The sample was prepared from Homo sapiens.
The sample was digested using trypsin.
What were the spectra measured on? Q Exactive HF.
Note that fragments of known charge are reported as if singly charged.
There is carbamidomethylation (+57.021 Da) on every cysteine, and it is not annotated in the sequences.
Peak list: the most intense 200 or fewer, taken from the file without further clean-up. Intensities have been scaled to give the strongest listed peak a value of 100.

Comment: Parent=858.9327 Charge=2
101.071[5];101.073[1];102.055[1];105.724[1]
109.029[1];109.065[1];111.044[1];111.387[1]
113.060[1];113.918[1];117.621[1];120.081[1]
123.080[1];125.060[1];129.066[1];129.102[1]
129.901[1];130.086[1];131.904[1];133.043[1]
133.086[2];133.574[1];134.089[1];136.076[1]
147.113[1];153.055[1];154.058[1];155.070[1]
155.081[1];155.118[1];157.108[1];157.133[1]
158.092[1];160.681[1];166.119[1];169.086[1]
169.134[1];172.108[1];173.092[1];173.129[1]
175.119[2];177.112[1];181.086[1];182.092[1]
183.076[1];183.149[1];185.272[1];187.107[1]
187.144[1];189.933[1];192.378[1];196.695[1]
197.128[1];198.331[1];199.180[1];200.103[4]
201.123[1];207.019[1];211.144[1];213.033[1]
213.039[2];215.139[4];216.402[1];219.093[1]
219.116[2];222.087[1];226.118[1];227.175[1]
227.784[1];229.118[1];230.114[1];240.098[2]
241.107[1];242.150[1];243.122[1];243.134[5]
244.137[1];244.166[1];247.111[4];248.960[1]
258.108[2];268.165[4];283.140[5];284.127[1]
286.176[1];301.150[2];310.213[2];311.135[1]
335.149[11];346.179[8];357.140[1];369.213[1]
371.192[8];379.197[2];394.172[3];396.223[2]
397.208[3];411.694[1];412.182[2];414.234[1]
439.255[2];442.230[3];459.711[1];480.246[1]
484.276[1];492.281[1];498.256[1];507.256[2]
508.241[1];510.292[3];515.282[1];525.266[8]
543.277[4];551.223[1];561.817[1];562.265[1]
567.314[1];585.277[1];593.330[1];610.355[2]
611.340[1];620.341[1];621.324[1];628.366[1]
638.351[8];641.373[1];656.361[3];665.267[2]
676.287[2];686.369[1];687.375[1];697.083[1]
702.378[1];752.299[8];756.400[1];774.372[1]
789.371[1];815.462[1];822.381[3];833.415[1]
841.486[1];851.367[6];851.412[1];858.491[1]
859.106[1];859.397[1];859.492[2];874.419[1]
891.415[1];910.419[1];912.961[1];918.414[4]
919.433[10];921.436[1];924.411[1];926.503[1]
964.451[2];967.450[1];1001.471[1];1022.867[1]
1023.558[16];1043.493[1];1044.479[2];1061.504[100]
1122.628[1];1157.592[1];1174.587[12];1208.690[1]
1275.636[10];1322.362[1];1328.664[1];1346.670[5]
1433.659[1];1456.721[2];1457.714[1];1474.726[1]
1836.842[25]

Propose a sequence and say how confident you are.
LQ[Deamidated]QATLPIVSNTDCR
Conf.: 0.98
Runners-up: none in contention

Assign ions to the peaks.
  1061.504 y9
  1174.587 y10
  335.149 y2
  1275.636 y11
  752.299 y6
  638.351 b6-H2O
  525.266 b5-H2O
  371.192 b3
  851.367 y7
  101.071 imm(Q)
  1346.670 y12
  243.134 b2
  283.140 int QAT-H2O
  215.139 a2
  200.103 int QA
  268.165 int ATL-H2O
  543.277 b5
  442.230 b4
  656.361 b6
  301.150 int QAT
  258.108 int Q[Deamidated]Q
  964.451 y8
  175.119 y1
  665.267 y5
  1044.479 y9-NH3
  310.213 int PIV
  1456.721 y13-H2O
  183.149 int LP-CO
  414.234 a4
  286.176 int ATL
  211.144 int LP
  1043.493 y9-H2O
  551.223 y4
  172.108 int QA-CO
  155.081 int AT-H2O
  515.282 a5
  1474.726 y13
  628.366 a6
  133.043 imm(C(cam))
  1457.714 y13-H2O 13C
  157.108 y1-H2O
  173.092 int AT
  158.092 y1-NH3
  244.137 b2 13C
  1328.664 y12-H2O
  230.114 int Q[Deamidated]Q-CO
  187.107 int VS

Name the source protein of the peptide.
Chymotrypsinogen B (P00767, Bos taurus), residues 155 to 169.

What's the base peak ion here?
m/z 1061.504 is y9: the last 9 residues (PIVSNTDCR), charge 1+.

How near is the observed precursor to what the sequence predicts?
m/z (calc) = 858.9329; error = -0.2 ppm.

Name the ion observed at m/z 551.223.
The ion observed at m/z 551.223 is y4. It represents the last 4 residues (TDCR), charge 1+.